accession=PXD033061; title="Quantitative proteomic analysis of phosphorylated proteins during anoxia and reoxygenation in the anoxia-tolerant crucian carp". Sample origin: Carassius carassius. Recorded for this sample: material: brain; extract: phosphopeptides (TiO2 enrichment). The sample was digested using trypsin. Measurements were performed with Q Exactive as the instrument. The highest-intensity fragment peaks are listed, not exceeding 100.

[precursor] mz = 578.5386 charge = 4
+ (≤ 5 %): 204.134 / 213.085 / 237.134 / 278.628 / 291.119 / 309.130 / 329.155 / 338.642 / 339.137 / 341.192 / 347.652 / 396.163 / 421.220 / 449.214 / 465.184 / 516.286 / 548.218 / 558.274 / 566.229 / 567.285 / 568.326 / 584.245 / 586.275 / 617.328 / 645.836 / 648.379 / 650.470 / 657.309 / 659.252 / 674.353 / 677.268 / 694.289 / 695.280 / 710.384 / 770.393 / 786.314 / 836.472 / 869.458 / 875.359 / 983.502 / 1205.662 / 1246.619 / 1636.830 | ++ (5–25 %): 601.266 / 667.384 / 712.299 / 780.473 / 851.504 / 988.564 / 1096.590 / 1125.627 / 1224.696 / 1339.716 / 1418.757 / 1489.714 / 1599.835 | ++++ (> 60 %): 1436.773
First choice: GNHSSTQYPDVHHAIVNLHGK
Conf.: near certain, 99%
Modified residues: none
Error: -0.0 ppm
Share of listed intensity explained: 78%
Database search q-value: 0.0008
Source protein: Malate dehydrogenase (LOC113044009, A0A6P6JI65)
Observed mass: 2310.125 Da
Stretches of unproven order: G1-H3, S5-T6, N17-L18, G20-K21
Peaks accounted for: 204.134 [y2] | 213.085 [internal PD] | 237.134 [internal VH] | 291.119 [b3-H2O] | 309.130 [b3] | 341.192 [y3] | 347.652 [b7-H2O²⁺] | 396.163 [b4] | 449.214 [internal PDVH] | 465.184 [b5-H2O] | 566.229 [b6-H2O] | 568.326 [y5] | 584.245 [b6] | 586.275 [internal PDVHH] | 657.309 [internal PDVHHA] | 667.384 [y6] | 694.289 [b7-H2O] | 695.280 [b7-NH3] | 710.384 [y13-NH3²⁺] | 712.299 [b7] | 780.473 [y7] | 851.504 [y8] | 875.359 [b8] | 988.564 [y9] | 1125.627 [y10] | 1224.696 [y11] | 1339.716 [y12] | 1418.757 [y13-H2O] | 1436.773 [y13] | 1599.835 [y14]